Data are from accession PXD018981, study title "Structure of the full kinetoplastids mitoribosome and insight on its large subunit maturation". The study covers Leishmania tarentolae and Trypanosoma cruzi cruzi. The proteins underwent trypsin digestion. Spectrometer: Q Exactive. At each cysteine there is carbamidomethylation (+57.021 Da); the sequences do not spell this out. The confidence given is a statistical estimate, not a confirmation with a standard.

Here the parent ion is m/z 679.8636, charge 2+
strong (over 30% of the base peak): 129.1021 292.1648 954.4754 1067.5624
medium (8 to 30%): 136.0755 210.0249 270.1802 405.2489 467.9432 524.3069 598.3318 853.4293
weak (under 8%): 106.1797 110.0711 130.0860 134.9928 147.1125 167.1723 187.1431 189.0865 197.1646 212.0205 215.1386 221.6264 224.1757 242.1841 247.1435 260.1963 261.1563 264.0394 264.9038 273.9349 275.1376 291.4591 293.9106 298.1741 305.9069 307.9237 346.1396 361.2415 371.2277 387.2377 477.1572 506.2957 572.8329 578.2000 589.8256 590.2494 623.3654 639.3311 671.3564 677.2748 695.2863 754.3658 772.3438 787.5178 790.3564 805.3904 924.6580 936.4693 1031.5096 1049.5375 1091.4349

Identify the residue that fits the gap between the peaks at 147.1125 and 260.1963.
The gap amounts to 113.0838; the matching residue is leucine or isoleucine (L/I) at residue mass 113.0841.

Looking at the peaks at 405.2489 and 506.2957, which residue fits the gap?
The gap equals 101.0468 and corresponds to threonine (T), which has a residue mass of 101.0477.

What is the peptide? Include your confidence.
* YKITVN(deam)DYTIK [0.99]

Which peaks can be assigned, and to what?
129.10 y1-H2O; 130.09 y1-NH3; 136.08 imm Y; 147.11 y1; 187.14 internal IT-CO; 215.14 internal IT; 242.18 y2-H2O; 260.20 y2; 275.14 b2-NH3; 292.16 b2; 361.24 y3; 387.24 b3-H2O; 405.25 b3; 506.30 b4; 524.31 y4; 598.33 y10²⁺; 639.33 y5; 754.37 y6; 853.43 y7; 936.47 y8-H2O; 954.48 y8; 1067.56 y9

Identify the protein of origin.
dihydrolipoyllysine-residue acetyltransferase (ECC02_005820, A0A7J6Y4U5, Trypanosoma cruzi), residues 290 to 300 (shared; other genes: 3).

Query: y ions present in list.
y1, y2, y3, y4, y5, y6, y7, y8, y9 and y10.